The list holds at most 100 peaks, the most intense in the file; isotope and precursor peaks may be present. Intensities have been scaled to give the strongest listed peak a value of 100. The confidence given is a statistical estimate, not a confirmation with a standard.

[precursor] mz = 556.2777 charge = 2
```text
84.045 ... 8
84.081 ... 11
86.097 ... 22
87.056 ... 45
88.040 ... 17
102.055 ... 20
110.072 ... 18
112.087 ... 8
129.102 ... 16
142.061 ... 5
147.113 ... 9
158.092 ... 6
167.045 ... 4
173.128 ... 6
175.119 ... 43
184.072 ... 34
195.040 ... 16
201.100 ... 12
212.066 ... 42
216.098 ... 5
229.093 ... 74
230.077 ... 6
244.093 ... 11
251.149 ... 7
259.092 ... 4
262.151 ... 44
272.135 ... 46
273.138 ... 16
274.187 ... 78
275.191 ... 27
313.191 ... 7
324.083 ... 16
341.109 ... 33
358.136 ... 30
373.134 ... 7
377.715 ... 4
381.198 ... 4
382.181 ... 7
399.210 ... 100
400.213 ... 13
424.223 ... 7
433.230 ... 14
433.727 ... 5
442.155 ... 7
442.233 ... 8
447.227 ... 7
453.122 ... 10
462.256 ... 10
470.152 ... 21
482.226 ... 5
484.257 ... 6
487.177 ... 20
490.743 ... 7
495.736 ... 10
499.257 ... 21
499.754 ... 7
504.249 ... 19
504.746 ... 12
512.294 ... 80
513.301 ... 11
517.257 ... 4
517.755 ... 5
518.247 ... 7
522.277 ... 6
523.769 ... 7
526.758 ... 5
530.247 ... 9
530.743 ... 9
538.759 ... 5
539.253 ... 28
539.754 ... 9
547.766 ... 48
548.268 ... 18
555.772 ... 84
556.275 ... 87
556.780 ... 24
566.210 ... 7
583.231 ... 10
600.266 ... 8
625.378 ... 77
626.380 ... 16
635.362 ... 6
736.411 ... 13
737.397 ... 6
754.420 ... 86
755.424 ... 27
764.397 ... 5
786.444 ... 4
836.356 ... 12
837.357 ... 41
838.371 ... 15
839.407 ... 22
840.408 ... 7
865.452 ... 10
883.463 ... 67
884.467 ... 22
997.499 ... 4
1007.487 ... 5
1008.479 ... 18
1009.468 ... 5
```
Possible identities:
* NNEELIHSR, probability 0.99
Modifications: none; Theoretical neutral mass: 1110.5418 Da; Backbone bonds with an ion: 8 of 8; Measured neutral mass: 1110.541 Da
Assignments: {"175.119": "y1 +R", "262.151": "y2 +S", "399.210": "y3 +H", "512.294": "y4 +I", "625.378": "y5 +L", "313.191": "y5 2+", "754.420": "y6 +E", "377.715": "y6 2+", "883.463": "y7 +E", "442.233": "y7 2+", "997.499": "y8 +N", "499.257": "y8 2+", "229.093": "b2 +NN", "358.136": "b3 +E", "487.177": "b4 +E", "600.266": "b5 +L", "158.092": "y1-NH3", "381.198": "y3-H2O", "382.181": "y3-NH3", "736.411": "y6-H2O", "737.397": "y6-NH3", "865.452": "y7-H2O", "433.230": "y7-H2O 2+", "490.743": "y8-NH3 2+", "212.066": "b2-NH3", "341.109": "b3-NH3", "470.152": "b4-NH3", "583.231": "b5-NH3", "87.056": "a1", "201.100": "a2", "547.766": "p-NH3 2+", "556.275": "p 2+", "216.098": "internal NE-CO", "244.093": "internal NE", "251.149": "internal IH", "259.092": "internal EE", "373.134": "internal NEE", "84.045": "immonium E-H2O", "86.097": "immonium L/I", "102.055": "immonium E", "110.072": "immonium H", "112.087": "immonium R-NH3", "400.213": "y3 isotope", "433.727": "y7-H2O 2+ isotope", "513.301": "y4 isotope", "548.268": "p-NH3 2+ isotope", "556.780": "p 2+ isotope", "626.380": "y5 isotope", "755.424": "y6 isotope", "884.467": "y7 isotope"}

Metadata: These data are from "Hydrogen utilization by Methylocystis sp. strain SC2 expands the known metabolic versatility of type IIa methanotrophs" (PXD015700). Organism(s): Methylocystis hydrogenophila. Cell pellets lysed by sonication in 2% sodium deoxycholate with TCEP at 95 °C, alkylated with iodoacetamide, digested with LysC and trypsin, SDC removed with TFA, C18 desalted; label-free LC-MS/MS on Q Exactive. Sample details: strain: SC2; material: cells. The protease used was trypsin. Note that the instrument was Q Exactive.